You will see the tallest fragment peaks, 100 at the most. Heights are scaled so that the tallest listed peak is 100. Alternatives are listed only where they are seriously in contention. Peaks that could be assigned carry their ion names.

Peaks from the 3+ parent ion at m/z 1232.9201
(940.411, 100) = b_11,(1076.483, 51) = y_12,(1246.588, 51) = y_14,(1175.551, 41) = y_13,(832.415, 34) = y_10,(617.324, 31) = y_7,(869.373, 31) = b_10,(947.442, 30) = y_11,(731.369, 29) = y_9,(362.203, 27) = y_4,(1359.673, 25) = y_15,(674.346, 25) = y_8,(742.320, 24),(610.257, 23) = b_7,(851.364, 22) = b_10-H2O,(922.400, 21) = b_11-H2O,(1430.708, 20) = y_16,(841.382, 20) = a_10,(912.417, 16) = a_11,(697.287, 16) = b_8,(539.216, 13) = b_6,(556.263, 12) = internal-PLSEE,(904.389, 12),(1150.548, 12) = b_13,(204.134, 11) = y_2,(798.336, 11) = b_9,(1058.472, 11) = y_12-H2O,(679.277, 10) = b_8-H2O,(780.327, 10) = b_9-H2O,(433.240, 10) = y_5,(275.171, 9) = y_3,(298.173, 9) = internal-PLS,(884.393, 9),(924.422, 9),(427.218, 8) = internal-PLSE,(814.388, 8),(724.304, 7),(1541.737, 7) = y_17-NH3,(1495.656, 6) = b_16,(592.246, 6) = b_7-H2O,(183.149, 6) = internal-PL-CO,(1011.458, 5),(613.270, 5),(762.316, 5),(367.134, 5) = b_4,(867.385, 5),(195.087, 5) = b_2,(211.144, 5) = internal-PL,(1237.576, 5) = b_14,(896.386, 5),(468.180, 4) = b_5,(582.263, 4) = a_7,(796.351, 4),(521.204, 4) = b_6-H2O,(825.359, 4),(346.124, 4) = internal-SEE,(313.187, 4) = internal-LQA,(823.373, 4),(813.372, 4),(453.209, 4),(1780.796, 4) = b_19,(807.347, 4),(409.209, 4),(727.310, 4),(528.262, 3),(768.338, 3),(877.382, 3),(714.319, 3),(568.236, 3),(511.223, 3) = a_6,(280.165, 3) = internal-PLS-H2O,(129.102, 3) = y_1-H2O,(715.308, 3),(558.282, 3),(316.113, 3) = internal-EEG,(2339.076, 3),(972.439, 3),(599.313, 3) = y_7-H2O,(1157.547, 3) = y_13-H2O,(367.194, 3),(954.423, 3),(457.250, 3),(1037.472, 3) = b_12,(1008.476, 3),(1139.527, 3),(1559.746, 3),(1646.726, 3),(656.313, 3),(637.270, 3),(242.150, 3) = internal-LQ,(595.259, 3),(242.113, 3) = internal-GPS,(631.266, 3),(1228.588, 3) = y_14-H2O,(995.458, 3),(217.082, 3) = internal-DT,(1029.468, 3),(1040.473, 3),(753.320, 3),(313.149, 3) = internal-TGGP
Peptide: GHGDTAASTAAPLSEEGEVTSGLQALAVEDTGGPSASAGK
Assignment confidence: 0.99
Mods: none | Molecular formula: C152H246N44O63 | Theoretical neutral mass: 3695.7398 Da | Mass error: -0.4 ppm | Bond coverage: 28 of 39 | Precursor neutral mass: 3695.738 Da

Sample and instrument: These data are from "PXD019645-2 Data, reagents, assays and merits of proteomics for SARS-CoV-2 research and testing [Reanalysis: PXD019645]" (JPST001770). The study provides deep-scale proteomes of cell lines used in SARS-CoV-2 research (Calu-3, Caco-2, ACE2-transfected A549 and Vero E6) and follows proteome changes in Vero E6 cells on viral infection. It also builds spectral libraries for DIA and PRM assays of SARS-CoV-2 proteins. Proteolytic enzyme: trypsin. The measurements were made on Orbitrap Fusion Lumos.